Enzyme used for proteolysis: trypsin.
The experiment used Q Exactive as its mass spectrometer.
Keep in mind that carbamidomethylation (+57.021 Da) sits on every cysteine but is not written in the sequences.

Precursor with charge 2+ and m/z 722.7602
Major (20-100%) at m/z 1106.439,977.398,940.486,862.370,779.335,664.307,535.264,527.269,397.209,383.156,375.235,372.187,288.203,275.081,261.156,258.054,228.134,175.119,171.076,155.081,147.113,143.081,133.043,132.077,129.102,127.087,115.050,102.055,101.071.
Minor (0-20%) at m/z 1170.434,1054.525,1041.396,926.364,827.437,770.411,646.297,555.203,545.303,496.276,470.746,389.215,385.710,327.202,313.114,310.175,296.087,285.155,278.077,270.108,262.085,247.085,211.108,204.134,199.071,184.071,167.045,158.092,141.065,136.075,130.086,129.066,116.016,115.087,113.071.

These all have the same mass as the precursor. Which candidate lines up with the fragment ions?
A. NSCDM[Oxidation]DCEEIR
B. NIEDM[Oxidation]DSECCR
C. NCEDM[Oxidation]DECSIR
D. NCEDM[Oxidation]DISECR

Pick C, NCEDM[Oxidation]DECSIR. Matched b and y ions by option: 2 for A, 2 for B, 10 for C and 7 for D.

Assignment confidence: 0.99
Peak assignments:
imm. E 102.055
imm. C(cam) 133.043
y1-NH3+ 158.092
y1+ 175.119
a2+ 247.085
b2-NH3+ 258.054
b2+ 275.081
y2+ 288.203
y3+ 375.235
y4+ 535.264
y5-H2O+ 646.297
y5+ 664.307
y6+ 779.335
y7-CH4SO+ 862.370
y7+ 926.364
y8-CH4SO+ 977.398
y8+ 1041.396
y9-CH4SO+ 1106.439
y9+ 1170.434